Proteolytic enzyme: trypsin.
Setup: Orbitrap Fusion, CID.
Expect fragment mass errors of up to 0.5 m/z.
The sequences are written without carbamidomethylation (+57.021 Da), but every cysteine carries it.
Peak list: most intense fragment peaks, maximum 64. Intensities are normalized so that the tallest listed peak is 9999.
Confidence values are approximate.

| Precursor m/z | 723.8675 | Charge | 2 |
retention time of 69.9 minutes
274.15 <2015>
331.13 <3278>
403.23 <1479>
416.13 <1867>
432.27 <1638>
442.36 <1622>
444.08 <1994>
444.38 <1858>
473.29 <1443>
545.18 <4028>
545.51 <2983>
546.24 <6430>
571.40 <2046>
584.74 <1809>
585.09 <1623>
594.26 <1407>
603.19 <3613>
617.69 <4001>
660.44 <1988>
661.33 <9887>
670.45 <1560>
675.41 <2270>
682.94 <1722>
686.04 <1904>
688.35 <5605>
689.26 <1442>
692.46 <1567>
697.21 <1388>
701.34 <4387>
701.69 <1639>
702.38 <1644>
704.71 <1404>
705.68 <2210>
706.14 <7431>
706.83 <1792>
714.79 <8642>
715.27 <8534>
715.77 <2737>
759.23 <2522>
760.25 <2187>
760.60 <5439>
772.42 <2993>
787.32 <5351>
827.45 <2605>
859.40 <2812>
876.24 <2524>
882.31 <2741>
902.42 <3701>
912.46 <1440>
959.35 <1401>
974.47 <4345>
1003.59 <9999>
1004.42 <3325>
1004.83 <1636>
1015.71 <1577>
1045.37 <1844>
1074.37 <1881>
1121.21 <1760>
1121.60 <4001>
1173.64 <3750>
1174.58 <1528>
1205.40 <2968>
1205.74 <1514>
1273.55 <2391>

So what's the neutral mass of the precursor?
Neutral mass = 2 × (m/z − 1.00728) = 1445.720 Da.

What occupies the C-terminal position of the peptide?
Arginine, R.

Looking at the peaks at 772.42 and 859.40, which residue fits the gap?
gap=86.98; residue=serine (S); residue mass=87.03

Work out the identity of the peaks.
- 432.27: y3
- 545.18: y4
- 701.34: y6
- 772.42: y7
- 859.40: y8
- 1003.59: y10
- 1173.64: y12
- 274.15: b2
- 331.13: b3
- 444.08: b4
- 675.41: b7
- 902.42: b10
- 416.13: a4
- 473.29: a5
- 714.79: p-H2O++
- 1004.42: y10 isotope
- 1174.58: y12 isotope

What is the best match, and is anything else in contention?
LCGIGSSAGVLQER
Reliability: almost certain, 99%

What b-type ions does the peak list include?
b2, b3, b4, b7 and b10.

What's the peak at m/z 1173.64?
The identity of the m/z 1173.64 peak is y12: the last 12 residues (GIGSSAGVLQER), charge 1+.